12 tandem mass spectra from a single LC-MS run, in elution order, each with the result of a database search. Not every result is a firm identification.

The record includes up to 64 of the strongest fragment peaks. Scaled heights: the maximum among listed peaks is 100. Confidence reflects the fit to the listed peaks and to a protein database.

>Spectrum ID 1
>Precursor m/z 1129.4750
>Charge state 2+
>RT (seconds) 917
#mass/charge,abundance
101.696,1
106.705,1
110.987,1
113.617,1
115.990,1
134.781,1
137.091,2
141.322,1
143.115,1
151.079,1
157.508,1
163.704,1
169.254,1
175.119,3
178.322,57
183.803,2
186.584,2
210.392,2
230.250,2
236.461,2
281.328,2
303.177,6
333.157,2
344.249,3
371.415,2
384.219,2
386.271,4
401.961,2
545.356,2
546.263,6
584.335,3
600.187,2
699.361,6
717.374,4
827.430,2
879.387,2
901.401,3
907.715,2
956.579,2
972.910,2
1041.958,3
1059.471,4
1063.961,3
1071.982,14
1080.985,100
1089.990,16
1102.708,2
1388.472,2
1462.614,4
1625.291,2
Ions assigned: 175.119 -> y1; 303.177 -> y3; 386.271 -> b1; 546.263 -> y6; 584.335 -> b3-H2O; 699.361 -> b4-H2O; 717.374 -> b4; 901.401 -> y9; 1059.471 -> y11
Suggested sequence: [TMT6plex]-RESDES[Phospho]GESAPEEGGEGAR [0.55] / [TMT6plex]-RES[Phospho]DESGESAPEEGGEGAR [0.30]

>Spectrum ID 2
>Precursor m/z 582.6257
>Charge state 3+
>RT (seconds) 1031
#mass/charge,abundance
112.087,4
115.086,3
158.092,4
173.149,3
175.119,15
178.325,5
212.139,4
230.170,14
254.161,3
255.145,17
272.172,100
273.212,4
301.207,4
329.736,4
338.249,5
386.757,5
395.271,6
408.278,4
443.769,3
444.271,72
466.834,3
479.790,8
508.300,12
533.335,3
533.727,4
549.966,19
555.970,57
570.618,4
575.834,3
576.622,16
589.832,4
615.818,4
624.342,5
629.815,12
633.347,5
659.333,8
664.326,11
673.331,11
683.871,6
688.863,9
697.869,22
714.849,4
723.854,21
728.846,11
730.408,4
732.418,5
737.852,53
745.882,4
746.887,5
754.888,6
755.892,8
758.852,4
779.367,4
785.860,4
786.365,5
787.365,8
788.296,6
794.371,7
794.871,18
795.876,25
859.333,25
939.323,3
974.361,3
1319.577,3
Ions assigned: 112.087 -> Imm-R-NH3; 158.092 -> y1-NH3; 175.119 -> y1; 230.170 -> intact tag; 254.161 -> y2-H2O; 255.145 -> y2-NH3; 272.172 -> y2; 273.212 -> a1; 301.207 -> b1; 329.736 -> b2++; 386.757 -> b3++; 444.271 -> b4++; 479.790 -> b5++; 508.300 -> b6++; 549.966 -> p-H3PO4+++; 576.622 -> p-H2O+++; 629.815 -> b7++; 664.326 -> b8-H2O++; 673.331 -> b8++; 728.846 -> b9-H2O++; 737.852 -> b9++; 788.296 -> y6; 859.333 -> y7; 974.361 -> y8
Suggested sequence: [TMT6plex]-AK[TMT6plex]NDAGY[Phospho]SEPR [0.90] / [TMT6plex]-AK[TMT6plex]NDAGYS[Phospho]EPR [0.05]
Elemental formula: C66[13C]8H119N18[15N]2O26P
Explained intensity: 59%
Residues the ladder does not order: none

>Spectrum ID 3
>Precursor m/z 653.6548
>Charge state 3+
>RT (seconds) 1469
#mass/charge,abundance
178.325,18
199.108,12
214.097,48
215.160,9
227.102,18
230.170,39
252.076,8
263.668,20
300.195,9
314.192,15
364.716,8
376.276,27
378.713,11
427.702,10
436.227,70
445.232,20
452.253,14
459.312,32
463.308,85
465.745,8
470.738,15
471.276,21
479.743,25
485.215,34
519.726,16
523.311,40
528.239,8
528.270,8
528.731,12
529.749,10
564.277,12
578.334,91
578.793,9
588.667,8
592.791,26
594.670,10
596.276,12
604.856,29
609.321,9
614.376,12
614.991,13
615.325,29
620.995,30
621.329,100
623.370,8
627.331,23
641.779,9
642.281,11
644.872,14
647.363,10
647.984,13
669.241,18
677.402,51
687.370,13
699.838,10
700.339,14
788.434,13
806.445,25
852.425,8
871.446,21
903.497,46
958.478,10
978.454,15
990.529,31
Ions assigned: 199.108 -> PE-CO internal; 227.102 -> PE internal; 230.170 -> intact tag; 263.668 -> b3-H3PO4++; 314.192 -> b4-H3PO4++; 376.276 -> y1; 378.713 -> b5-H3PO4++; 427.702 -> b5++; 436.227 -> b6-H3PO4++; 452.253 -> y6++; 463.308 -> y2; 479.743 -> b7-H3PO4++; 485.215 -> b6++; 519.726 -> b7-H2O++; 528.270 -> b8-H3PO4++; 528.731 -> b7++; 578.334 -> y3; 592.791 -> b9-H3PO4++; 620.995 -> p-H3PO4+++; 641.779 -> b9++; 642.281 -> b9++ isotope; 647.984 -> p-NH3+++; 677.402 -> y4; 699.838 -> b11-H3PO4++; 700.339 -> b11-H3PO4++ isotope; 788.434 -> y5-H2O; 806.445 -> y5; 871.446 -> b6-H3PO4; 903.497 -> y6; 958.478 -> b7-H3PO4; 990.529 -> y7
Suggested sequence: [TMT6plex]-RAS[Phospho]TEDSPEVDSK[TMT6plex] [0.90] / [TMT6plex]-RAST[Phospho]EDSPEVDSK[TMT6plex] [0.10]
Elemental formula: C72[13C]8H134N19[15N]2O33P
Explained intensity: 57%
Residues the ladder does not order: R1-E5

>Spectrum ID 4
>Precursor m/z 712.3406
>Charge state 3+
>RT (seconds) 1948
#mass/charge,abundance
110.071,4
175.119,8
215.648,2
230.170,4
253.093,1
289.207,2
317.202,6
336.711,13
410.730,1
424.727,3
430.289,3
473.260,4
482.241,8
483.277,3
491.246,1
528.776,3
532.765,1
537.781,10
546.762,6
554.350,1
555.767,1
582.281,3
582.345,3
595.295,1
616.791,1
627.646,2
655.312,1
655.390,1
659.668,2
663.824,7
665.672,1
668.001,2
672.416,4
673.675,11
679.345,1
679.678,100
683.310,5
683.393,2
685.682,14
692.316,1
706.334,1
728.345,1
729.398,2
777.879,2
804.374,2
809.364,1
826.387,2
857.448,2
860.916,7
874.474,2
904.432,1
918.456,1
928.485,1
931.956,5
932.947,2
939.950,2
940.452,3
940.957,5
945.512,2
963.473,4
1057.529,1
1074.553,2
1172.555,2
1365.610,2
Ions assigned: 110.071 -> Imm-H; 175.119 -> y1; 215.648 -> y3++; 230.170 -> intact tag; 253.093 -> HD internal; 289.207 -> a1; 317.202 -> b1; 336.711 -> y5++; 424.727 -> b6-H3PO4++; 430.289 -> y3; 473.260 -> y8++; 482.241 -> b7-H3PO4++; 483.277 -> b3-H3PO4; 528.776 -> y9-H2O++; 537.781 -> y9++; 546.762 -> b8-H3PO4++; 582.281 -> b9-H3PO4++; 582.345 -> b4-H3PO4; 595.295 -> y10++; 655.312 -> y11-NH3++; 655.390 -> y5-NH3; 663.824 -> y11++; 672.416 -> y5; 679.678 -> p-H3PO4+++; 683.310 -> b11-H3PO4++; 706.334 -> p-H2O+++; 728.345 -> y12++; 777.879 -> y13++; 804.374 -> b13-H3PO4++; 809.364 -> b5; 857.448 -> y7-NH3; 860.916 -> y15-H3PO4++; 874.474 -> y7; 928.485 -> y8-NH3; 931.956 -> b15-H3PO4++; 945.512 -> y8; 963.473 -> b7-H3PO4; 1057.529 -> y9-NH3; 1074.553 -> y9; 1172.555 -> y10-NH3; 1365.610 -> b11-H3PO4
Suggested sequence: [TMT6plex]-SPS[Phospho]VEHDEASDLEVRR [0.98]
Elemental formula: C82[13C]4H141N25[15N]O35P
Explained intensity: 80%
Residues the ladder does not order: P2-S3, S10-D11, L12-E13, V14-R15

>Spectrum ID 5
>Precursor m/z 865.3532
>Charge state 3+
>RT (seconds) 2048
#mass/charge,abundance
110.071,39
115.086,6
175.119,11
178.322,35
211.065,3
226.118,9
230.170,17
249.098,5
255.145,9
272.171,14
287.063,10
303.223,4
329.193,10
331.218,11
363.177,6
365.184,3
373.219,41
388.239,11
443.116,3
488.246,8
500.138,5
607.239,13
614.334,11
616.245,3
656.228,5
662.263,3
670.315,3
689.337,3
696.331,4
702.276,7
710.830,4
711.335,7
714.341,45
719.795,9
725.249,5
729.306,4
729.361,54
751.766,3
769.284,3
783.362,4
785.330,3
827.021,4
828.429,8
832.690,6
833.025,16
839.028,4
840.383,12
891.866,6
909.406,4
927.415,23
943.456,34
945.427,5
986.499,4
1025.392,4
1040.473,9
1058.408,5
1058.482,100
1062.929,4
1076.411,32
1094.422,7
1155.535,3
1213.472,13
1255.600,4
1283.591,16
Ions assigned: 110.071 -> Imm-H; 175.119 -> y1; 226.118 -> PQ internal; 230.170 -> intact tag; 255.145 -> y2-NH3; 272.171 -> y2; 287.063 -> HC[Methylthio] internal; 303.223 -> a1; 331.218 -> b1; 363.177 -> PQH internal; 373.219 -> y3; 388.239 -> b2; 488.246 -> y4; 607.239 -> y11-H3PO4++; 614.334 -> b4; 656.228 -> y11++; 696.331 -> y6-H2O; 710.830 -> b11++; 711.335 -> b11++ isotope; 714.341 -> y6; 719.795 -> y13-H3PO4++; 729.361 -> b5; 783.362 -> y7-H3PO4; 785.330 -> b12++; 828.429 -> b6; 832.690 -> p-H3PO4+++; 833.025 -> p-H3PO4+++ isotope; 840.383 -> y8-H3PO4; 891.866 -> b15-H3PO4++; 927.415 -> y9-H3PO4; 943.456 -> b7; 1025.392 -> y9; 1040.473 -> b8-H2O; 1058.482 -> b8; 1076.411 -> y10-H3PO4; 1155.535 -> b9; 1213.472 -> y11-H3PO4; 1255.600 -> a10; 1283.591 -> b10
Suggested sequence: [TMT6plex]-TGPEDVDDPQHC[Methylthio]SGS[Phospho]PEDTPR [0.99]
Elemental formula: C98[13C]4H158N28[15N]O44PS2
Explained intensity: 82%
Residues the ladder does not order: P3-E4, S13-S15, P16-E17

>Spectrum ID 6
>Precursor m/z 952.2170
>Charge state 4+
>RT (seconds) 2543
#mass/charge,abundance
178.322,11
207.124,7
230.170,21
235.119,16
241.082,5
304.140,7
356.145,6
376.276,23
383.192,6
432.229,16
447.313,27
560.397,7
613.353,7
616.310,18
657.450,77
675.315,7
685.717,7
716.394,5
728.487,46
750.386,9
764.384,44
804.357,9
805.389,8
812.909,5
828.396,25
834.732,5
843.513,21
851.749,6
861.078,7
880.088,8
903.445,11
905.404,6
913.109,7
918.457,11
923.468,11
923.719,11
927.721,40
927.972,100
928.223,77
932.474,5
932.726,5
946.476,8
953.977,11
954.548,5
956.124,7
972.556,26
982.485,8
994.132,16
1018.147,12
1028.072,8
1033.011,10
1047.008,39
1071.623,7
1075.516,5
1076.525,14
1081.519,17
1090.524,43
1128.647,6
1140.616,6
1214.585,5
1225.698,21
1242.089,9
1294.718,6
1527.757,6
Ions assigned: 207.124 -> PH-CO internal; 230.170 -> intact tag; 235.119 -> PH internal; 376.276 -> y1; 383.192 -> PGVE internal; 432.229 -> b2; 447.313 -> y2; 560.397 -> y3; 613.353 -> y10++; 616.310 -> b9++; 657.450 -> y4; 675.315 -> b4; 716.394 -> y12-H3PO4++; 728.487 -> y5; 764.384 -> b12++; 804.357 -> b5; 805.389 -> b21+++; 812.909 -> b13++; 843.513 -> y6; 905.404 -> b6; 918.457 -> b15++; 927.721 -> p-H3PO4++++; 927.972 -> p-H3PO4++++ isotope; 928.223 -> p-H3PO4++++ 2nd isotope; 953.977 -> b16++; 954.548 -> y7-H2O; 972.556 -> y7; 982.485 -> b17++; 1047.008 -> b18++; 1071.623 -> y8; 1075.516 -> b8; 1081.519 -> b19-H2O++; 1090.524 -> b19++; 1128.647 -> y9; 1214.585 -> b9-NH3; 1225.698 -> y10; 1242.089 -> b22-H3PO4++; 1294.718 -> y11-H3PO4; 1527.757 -> b12
Suggested sequence: [TMT6plex]-SDNEETLGRPAQPPNAGESPHS[Phospho]PGVEDAPIAK[TMT6plex] [0.95]
Elemental formula: C153[13C]8H256N43[15N]2O59P
Explained intensity: 78%
Residues the ladder does not order: S1-D2, N3-E4, L7-G8, P10-Q12, P14-N15, P20-H21

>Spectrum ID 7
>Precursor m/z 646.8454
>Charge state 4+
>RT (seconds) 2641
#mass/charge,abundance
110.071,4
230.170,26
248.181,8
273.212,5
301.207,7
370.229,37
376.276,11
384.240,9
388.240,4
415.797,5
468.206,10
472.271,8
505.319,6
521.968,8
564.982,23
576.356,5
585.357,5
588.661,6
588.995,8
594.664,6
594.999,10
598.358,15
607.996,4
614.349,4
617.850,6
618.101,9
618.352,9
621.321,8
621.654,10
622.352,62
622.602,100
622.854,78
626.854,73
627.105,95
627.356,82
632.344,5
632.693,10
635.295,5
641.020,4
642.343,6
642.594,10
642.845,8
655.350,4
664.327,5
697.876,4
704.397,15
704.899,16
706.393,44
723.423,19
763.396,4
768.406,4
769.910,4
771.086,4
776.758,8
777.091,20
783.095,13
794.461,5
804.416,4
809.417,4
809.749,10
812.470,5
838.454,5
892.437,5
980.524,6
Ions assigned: 230.170 -> intact tag; 273.212 -> a1; 301.207 -> b1; 370.229 -> b2-H3PO4; 376.276 -> y1; 468.206 -> b2; 505.319 -> y2; 521.968 -> y9+++; 564.982 -> y10+++; 576.356 -> y3; 598.358 -> y6++; 607.996 -> y11+++; 621.321 -> b12+++; 621.654 -> b12+++ isotope; 622.352 -> p-H3PO4++++; 622.602 -> p-H3PO4++++ isotope; 622.854 -> p-H3PO4++++ 2nd isotope; 641.020 -> y12+++; 642.343 -> p-H2O++++; 642.594 -> p-NH3++++; 642.845 -> p-NH3++++ isotope; 664.327 -> b4; 704.397 -> y8++; 704.899 -> y8++ isotope; 706.393 -> y14+++; 723.423 -> y4; 763.396 -> b5; 794.461 -> b6-H3PO4; 838.454 -> y5; 892.437 -> b6
Suggested sequence: [TMT6plex]-AS[Phospho]PVVEERPDK[TMT6plex]DFAEK[TMT6plex] [0.99]
Elemental formula: C103[13C]12H186N24[15N]3O37P
Explained intensity: 55%
Residues the ladder does not order: P3-V4, P9-D10

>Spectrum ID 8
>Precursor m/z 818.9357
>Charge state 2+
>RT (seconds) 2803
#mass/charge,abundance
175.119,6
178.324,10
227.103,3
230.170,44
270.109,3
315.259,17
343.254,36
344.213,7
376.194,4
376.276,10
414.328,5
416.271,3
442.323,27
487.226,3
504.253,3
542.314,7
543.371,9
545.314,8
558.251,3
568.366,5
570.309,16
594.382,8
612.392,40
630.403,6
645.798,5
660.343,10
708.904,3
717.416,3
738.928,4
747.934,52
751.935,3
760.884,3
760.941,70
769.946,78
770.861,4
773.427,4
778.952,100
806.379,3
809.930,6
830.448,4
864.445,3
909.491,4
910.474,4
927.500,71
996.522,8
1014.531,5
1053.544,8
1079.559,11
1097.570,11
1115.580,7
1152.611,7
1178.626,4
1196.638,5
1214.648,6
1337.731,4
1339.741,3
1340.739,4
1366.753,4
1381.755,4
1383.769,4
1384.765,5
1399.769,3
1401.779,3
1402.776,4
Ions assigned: 175.119 -> y1; 230.170 -> intact tag; 315.259 -> a1; 343.254 -> b1; 376.194 -> y4; 414.328 -> a2; 442.323 -> b2; 487.226 -> y5-NH3; 504.253 -> y5; 543.371 -> b3; 612.392 -> b4-H3PO4; 660.343 -> y7; 769.946 -> p-H3PO4++; 773.427 -> y8; 809.930 -> p-H2O++; 830.448 -> y9; 864.445 -> b6; 909.491 -> y10-H2O; 910.474 -> y10-NH3; 927.500 -> y10; 996.522 -> y11-H3PO4; 1097.570 -> y12-H3PO4; 1196.638 -> y13-H3PO4
Suggested sequence: [TMT6plex]-LVTS[Phospho]PGLGVQGSGR [0.98]
Elemental formula: C64[13C]4H119N19[15N]O24P
Explained intensity: 49%
Residues the ladder does not order: G8-V9, G11-G13

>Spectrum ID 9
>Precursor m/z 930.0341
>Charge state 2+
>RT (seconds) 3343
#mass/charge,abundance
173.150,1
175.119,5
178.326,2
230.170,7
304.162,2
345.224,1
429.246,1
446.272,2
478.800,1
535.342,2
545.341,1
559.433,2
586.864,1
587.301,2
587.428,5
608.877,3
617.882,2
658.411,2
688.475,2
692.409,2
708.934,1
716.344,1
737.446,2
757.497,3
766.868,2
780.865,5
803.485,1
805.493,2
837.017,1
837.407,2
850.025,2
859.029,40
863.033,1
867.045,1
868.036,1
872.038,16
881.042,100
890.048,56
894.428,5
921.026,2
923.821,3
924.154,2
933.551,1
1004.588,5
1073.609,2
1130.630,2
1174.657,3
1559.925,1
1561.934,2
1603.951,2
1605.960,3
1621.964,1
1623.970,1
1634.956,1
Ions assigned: 175.119 -> y1; 230.170 -> intact tag; 345.224 -> y3; 429.246 -> y4-NH3; 446.272 -> y4; 535.342 -> b6-H3PO4++; 545.341 -> y5; 559.433 -> a1; 587.428 -> b1; 608.877 -> b7-H3PO4++; 658.411 -> b8-H3PO4++; 688.475 -> b2; 692.409 -> y6; 708.934 -> b9-H3PO4++; 737.446 -> b10-H3PO4++; 757.497 -> b3-H3PO4; 805.493 -> y7; 881.042 -> p-H3PO4++; 921.026 -> p-H2O++; 933.551 -> y8; 1004.588 -> y9; 1073.609 -> y10-H3PO4; 1174.657 -> y11-H3PO4
Suggested sequence: [TMT6plex]-K[TMT6plex]TS[Phospho]AQLFVTGIR [0.99]
Elemental formula: C75[13C]8H142N19[15N]2O24P
Explained intensity: 49%
Residues the ladder does not order: G10-I11

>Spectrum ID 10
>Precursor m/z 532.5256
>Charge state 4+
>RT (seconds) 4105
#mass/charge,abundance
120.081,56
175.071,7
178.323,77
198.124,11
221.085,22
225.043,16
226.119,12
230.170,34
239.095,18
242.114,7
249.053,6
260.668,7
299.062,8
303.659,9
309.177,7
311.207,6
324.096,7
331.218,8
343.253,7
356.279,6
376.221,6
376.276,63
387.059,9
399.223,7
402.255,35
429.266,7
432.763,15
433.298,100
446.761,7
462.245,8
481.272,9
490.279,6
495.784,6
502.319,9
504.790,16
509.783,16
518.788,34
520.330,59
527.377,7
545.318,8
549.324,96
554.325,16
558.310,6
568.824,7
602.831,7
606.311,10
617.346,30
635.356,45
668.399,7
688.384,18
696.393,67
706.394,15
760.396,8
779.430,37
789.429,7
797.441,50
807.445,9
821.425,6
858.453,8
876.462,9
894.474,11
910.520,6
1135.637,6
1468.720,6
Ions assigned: 120.081 -> Imm-F; 230.170 -> intact tag; 260.668 -> y3++; 309.177 -> y4-H2O++; 324.096 -> S[Phospho]GV internal; 331.218 -> b1; 376.276 -> y1; 402.255 -> b2; 433.298 -> y2; 502.319 -> y3-H2O; 520.330 -> y3; 549.324 -> b3; 617.346 -> y4-H2O; 635.356 -> y4; 668.399 -> a4; 688.384 -> y5-H2O; 696.393 -> b4; 706.394 -> y5; 779.430 -> b5-H2O; 789.429 -> y6-H2O; 797.441 -> b5; 807.445 -> y6; 876.462 -> y7-H2O; 894.474 -> y7; 910.520 -> b6; 1135.637 -> b9-H3PO4
Suggested sequence: [TMT6plex]-TAFFTIS[Phospho]GVSTADSGK[TMT6plex] [0.99]
Elemental formula: C86[13C]8H150N19[15N]2O32P
Explained intensity: 64%
Residues the ladder does not order: S7-V9

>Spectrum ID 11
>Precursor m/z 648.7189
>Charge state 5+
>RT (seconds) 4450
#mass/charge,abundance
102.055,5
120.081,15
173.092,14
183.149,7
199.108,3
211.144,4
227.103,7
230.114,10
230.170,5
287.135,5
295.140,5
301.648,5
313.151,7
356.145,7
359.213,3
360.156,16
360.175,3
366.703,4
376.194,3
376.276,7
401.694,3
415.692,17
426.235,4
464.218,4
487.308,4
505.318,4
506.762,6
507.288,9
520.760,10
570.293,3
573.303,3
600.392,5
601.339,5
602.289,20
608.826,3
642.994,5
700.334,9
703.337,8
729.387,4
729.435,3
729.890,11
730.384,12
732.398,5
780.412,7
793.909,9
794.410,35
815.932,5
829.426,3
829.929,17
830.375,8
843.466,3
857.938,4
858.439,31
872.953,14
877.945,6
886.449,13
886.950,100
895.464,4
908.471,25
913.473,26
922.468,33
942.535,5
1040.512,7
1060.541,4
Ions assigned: 102.055 -> Imm-E; 120.081 -> Imm-F; 230.170 -> intact tag; 295.140 -> PSQ-H2O internal; 301.648 -> y5++; 313.151 -> PSQ internal; 356.145 -> PEE internal; 360.156 -> PFD internal; 366.703 -> b5-H3PO4++; 376.194 -> y3; 415.692 -> b5++; 426.235 -> PSQL internal; 464.218 -> b6++; 507.288 -> b3-H3PO4; 520.760 -> b7++; 570.293 -> PLPFD internal; 573.303 -> PSQLF internal; 602.289 -> y5; 700.334 -> b10++; 703.337 -> y6; 732.398 -> b5-H3PO4; 830.375 -> b5; 895.464 -> y8-H2O; 913.473 -> y8; 942.535 -> b7-H3PO4; 1040.512 -> b7; 1060.541 -> y9
Suggested sequence: [TMT6plex]-AHS[Phospho]PQPLPFDPEEPSQLFPLTPENSR [0.90]
Elemental formula: C140[13C]4H217N35[15N]O47P
Explained intensity: 33%
Residues the ladder does not order: A1-Q5, P8-D10, P11-L17, P19-L20, P22-E23, N24-R26

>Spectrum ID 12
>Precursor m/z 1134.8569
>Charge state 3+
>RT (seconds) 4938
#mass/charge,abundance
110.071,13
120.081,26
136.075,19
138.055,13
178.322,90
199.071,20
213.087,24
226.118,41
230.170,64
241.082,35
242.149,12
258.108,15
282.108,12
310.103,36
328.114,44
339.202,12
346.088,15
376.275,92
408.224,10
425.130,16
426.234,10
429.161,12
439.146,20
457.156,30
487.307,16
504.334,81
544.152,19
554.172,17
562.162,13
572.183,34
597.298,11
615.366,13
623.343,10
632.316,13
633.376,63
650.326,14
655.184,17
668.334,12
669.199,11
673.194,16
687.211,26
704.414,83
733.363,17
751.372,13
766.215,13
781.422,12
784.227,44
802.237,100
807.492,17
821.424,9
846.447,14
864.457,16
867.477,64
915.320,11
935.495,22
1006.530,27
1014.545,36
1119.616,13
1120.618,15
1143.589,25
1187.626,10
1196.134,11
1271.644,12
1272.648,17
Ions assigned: 110.071 -> Imm-H; 120.081 -> Imm-F; 136.075 -> Imm-Y; 226.118 -> PQ internal; 230.170 -> intact tag; 241.082 -> b2-H3PO4; 242.149 -> QL internal; 258.108 -> QE internal; 328.114 -> b3-H3PO4; 339.202 -> IPQ internal; 346.088 -> DDD internal; 376.275 -> y1; 426.234 -> PQLS internal; 457.156 -> b4-H3PO4; 487.307 -> y2-NH3; 504.334 -> y2; 572.183 -> b5-H3PO4; 615.366 -> y3-H2O; 633.376 -> y3; 650.326 -> PQLSSH internal; 687.211 -> b6-H3PO4; 704.414 -> y4; 802.237 -> b7-H3PO4; 867.477 -> y5; 915.320 -> b8-H3PO4; 1014.545 -> y6; 1143.589 -> y7; 1271.644 -> y8; 1272.648 -> y8 isotope
Suggested sequence: [Acetyl]-S[Phospho]ESEDDDIPQLSSHTLAALQEFYAEQK[TMT6plex] [0.50] / [Acetyl]-SES[Phospho]EDDDIPQLSSHTLAALQEFYAEQK[TMT6plex] [0.45]

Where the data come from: Material from Mus musculus was analysed. The sample: strain: C57BL/6J; material: quadriceps muscle; extract: TiO2 phosphopeptide enrichment (acetyl-lysine flow-through); sex: male; mixed groups: young, aged, aged + Corylin, pooled reference. Digestion enzyme: trypsin. Spectra were acquired on Orbitrap Fusion Lumos.